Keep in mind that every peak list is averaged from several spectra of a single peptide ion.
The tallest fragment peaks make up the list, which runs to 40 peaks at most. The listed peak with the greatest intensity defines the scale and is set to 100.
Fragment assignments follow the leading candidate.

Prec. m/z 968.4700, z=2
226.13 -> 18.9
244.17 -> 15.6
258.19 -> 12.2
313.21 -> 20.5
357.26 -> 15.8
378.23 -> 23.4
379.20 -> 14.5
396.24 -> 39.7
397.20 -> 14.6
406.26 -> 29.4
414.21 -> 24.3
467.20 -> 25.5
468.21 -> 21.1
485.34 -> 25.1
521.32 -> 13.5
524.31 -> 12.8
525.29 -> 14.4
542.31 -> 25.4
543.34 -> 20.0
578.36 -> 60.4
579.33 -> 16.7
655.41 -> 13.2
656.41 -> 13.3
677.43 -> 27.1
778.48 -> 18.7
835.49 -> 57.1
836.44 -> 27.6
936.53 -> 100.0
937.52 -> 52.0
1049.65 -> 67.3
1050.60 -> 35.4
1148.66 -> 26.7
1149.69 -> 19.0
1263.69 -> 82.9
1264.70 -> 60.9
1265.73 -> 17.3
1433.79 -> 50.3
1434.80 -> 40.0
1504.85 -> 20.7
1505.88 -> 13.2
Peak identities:
m/z 406.26: y3
m/z 521.32: y4
m/z 578.36: y5
m/z 677.43: y6
m/z 778.48: y7
m/z 835.49: y8
m/z 936.53: y9
m/z 1049.65: y10
m/z 525.29: y10^2+
m/z 1148.66: y11
m/z 1263.69: y12
m/z 1433.79: y14
m/z 1504.85: y15
m/z 244.17: b2
m/z 258.19: y2-17
m/z 226.13: b2-18
m/z 313.21: b3-18
m/z 414.21: b4-18
m/z 485.34: b5-18
m/z 542.31: b6-18
m/z 655.41: b7-18
m/z 656.41: b7-17
m/z 579.33: y5 isotope
m/z 836.44: y8 isotope
m/z 937.52: y9 isotope
m/z 1050.60: y10 isotope
m/z 1149.69: y11 isotope
m/z 1264.70: y12 isotope
m/z 1434.80: y14 isotope
m/z 1505.88: y15 isotope
Potential peptides:
1) ENSTAGIDVITGTVGDMQK (confident)
Calculated mass: 1934.9255 Da | Bonds covered: 13 of 18

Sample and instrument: Source organism: Zea mays. Fragmentation was done with HCD. Fragment m/z values are accurate only to about 0.5.